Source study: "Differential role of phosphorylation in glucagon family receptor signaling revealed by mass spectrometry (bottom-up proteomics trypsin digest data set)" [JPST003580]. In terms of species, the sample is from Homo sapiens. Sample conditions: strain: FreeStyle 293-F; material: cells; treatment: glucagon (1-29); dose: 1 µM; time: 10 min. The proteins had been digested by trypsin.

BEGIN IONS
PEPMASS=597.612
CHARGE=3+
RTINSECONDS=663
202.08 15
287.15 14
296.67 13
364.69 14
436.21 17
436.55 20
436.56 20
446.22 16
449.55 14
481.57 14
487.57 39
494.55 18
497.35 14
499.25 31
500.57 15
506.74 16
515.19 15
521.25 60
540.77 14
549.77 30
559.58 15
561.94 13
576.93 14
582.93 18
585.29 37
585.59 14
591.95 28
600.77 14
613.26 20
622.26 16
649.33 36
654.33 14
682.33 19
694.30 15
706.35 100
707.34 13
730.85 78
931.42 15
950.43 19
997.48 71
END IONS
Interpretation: [+57.0215]-GDTPGHATPGHGGATSSAR (confidence 0.35); else anything else (confidence 0.65)
Observed mass: 1789.814 Da
Explained peaks: y8 = 706.35; y16 2+ = 730.85; y11 = 997.48; y17 3+ = 521.25; y16 3+ = 487.57; y13 2+ = 585.29; y7 = 649.33; y11 2+ = 499.25; y12 2+ = 549.77; p-NH3 3+ = 591.95; y15 2+ = 682.33; b6 = 622.26; a2 = 202.08; y12-H2O 2+ = 540.77